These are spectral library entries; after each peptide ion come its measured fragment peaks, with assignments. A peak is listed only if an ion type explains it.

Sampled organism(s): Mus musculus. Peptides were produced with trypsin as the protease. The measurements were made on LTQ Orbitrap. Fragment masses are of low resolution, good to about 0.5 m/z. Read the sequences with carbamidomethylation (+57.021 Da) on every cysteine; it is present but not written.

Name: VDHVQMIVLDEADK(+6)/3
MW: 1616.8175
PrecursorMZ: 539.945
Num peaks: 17
348.67 23 y6^2
398.18 56 y7^2
412.23 53 b7^2
455.03 10 y8^2
461.75 65 b8^2
518.49 58 b9^2
576.06 11 b10^2
583.22 86 y5
696.50 86 y6
697.40 19 y6+i
710.34 24 b6
724.44 12 b13-H2O^2
795.51 100 y7
796.45 21 y7+i
823.47 37 b7
824.47 11 b7+i
922.51 26 b8
Chance of being right: 99%

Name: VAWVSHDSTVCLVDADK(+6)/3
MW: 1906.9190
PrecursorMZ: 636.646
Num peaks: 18
413.76 12 y7^2
454.35 15 y4
483.26 15 b9-H2O^2
532.87 22 b10-H2O^2
541.81 11 b10^2
553.29 26 y5
580.07 14 y15^3
614.81 100 y11^2
621.74 25 b11^2
666.33 16 y6
678.56 12 b12^2
727.90 23 b13^2
776.42 13 y14^2 or b14-H2O^2
826.45 47 y7
869.53 70 y15^2
878.39 18 b16^2
983.40 14 b9
1082.47 24 b10
Chance of being right: 99%

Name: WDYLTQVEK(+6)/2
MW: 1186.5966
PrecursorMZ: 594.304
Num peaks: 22
264.27 4 y2-H2O
282.16 4 y2
285.21 19 b2-NH3
302.06 20 b2
381.20 12 y3
465.17 14 b3
509.16 12 y4
578.27 7 b4
585.68 100 parent-H2O^2
610.48 34 y5
661.45 4 b5-H2O
723.56 26 y6
790.42 3 b6-NH3
807.47 3 b6
886.59 54 y7
888.70 3 b7-H2O
889.44 10 b7-NH3
906.58 4 b7
1001.65 9 y8
1017.70 4 b8-H2O
1018.45 7 b8-NH3
1035.57 6 b8
Chance of being right: 99%

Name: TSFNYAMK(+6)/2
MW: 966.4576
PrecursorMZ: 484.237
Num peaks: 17
161.26 3 a2
189.25 12 b2
284.29 3 y2
318.19 2 b3-H2O
355.31 4 y3
390.22 5 y6^2
433.76 3 y7^2
475.02 96 parent-H2O^2
518.20 2 y4
613.31 2 b5
632.24 13 y5
667.14 3 b6-NH3
779.10 100 y6
780.28 11 y6+i
798.36 2 b7-NH3
848.42 2 y7-H2O
866.25 4 y7
Chance of being right: 99%

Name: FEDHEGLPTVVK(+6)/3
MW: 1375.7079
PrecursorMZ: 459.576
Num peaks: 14
249.14 18 a2
275.32 36 y5^2
277.23 24 b2
329.76 8 b5^2
358.41 6 b6^2
414.65 21 b7^2
452.38 13 y4
493.59 12 y9^2
531.49 6 y5-H2O
541.94 21 y10-H2O^2
549.49 100 y5
550.81 68 y10^2
615.40 21 y11^2
828.39 38 b7
Chance of being right: 99%